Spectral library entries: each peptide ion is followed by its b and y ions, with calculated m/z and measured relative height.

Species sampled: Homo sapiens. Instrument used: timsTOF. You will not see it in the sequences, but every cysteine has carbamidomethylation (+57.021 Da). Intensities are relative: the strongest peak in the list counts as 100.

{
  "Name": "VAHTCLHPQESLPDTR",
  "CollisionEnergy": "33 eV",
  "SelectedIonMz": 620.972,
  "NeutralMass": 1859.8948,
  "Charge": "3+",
  "mz": [276.17, 308.17, 409.22, 488.25, 521.76, 522.76, 569.25, 590.29, 601.33, 682.33, 688.36, 726.85, 777.37, 793.38, 817.41, 819.39, 845.90, 881.42, 945.46, 1042.52, 1044.50],
  "relInt": [72, 28, 5, 67, 100, 50, 45, 65, 28, 19, 42, 74, 82, 55, 42, 49, 45, 35, 33, 43, 30],
  "ann": ["y2", "b3", "b4", "y4", "y9++", "b9++", "b5", "y10++", "y5", "b6", "y6", "y12++", "y13++", "b14++", "y7", "b7", "y14++", "y15++", "y8", "y9", "b9"]
}

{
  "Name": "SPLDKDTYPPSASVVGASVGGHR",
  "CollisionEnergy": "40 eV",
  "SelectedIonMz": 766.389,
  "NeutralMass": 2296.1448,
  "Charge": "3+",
  "mz": [426.22, 525.29, 541.30, 612.32, 640.84, 683.36, 689.37, 740.38, 757.37, 839.45, 920.44, 1017.49, 1458.71],
  "relInt": [52, 53, 52, 45, 77, 100, 74, 65, 34, 22, 54, 55, 8],
  "ann": ["y4", "y5", "b5", "y6", "y14++", "y7", "y15++", "y8", "b7", "y9", "b8", "b9", "b14"]
}

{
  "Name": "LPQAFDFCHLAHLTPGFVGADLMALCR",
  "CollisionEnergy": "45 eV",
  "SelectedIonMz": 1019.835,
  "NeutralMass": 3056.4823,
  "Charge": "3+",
  "mz": [410.24, 650.31, 703.85, 719.34, 763.40, 826.41, 1026.51, 1040.03, 1105.55, 1116.49, 1120.05, 1300.61, 1507.74],
  "relInt": [59, 42, 100, 83, 52, 67, 56, 55, 62, 31, 27, 21, 54],
  "ann": ["b4", "y5", "y13++", "b12++", "y6", "b14++", "b18++", "y19++", "y10", "b9", "y20++", "b11", "y14"]
}

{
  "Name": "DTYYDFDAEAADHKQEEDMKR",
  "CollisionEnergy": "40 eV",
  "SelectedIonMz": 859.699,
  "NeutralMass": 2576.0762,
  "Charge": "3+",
  "mz": [380.15, 543.21, 600.79, 658.24, 729.34, 793.86, 829.38, 886.90, 935.43, 960.43, 1017.94, 1099.48, 1181.01, 1315.61],
  "relInt": [26, 36, 100, 48, 32, 40, 21, 18, 32, 30, 56, 22, 29, 32],
  "ann": ["b3", "b4", "y9++", "b5", "y12++", "y13++", "y14++", "y15++", "y7", "y16++", "y17++", "y18++", "y19++", "y10"]
}

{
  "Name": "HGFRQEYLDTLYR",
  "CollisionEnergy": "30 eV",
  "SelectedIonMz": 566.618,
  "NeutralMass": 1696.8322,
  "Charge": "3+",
  "mz": [338.18, 342.16, 378.18, 451.27, 459.71, 498.26, 552.31, 573.77, 624.29, 626.32, 667.34, 678.85, 680.84, 752.38, 755.36, 762.37, 780.43, 780.89, 918.42, 1247.58],
  "relInt": [78, 58, 53, 37, 55, 51, 63, 73, 82, 30, 81, 84, 90, 28, 45, 100, 66, 74, 25, 7],
  "ann": ["y2", "b3", "b6++", "y3", "b7++", "b4", "y4", "b9++", "b10++", "b5", "y5", "y10++", "b11++", "y11++", "b6", "b12++", "y6", "y12++", "b7", "b10"]
}

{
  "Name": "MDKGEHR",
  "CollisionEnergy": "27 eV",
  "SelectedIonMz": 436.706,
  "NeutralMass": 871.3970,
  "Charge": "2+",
  "mz": [312.18, 432.19, 498.24, 626.34, 698.29, 741.36],
  "relInt": [63, 8, 100, 72, 33, 41],
  "ann": ["y2", "b4", "y4", "y5", "b6", "y6"]
}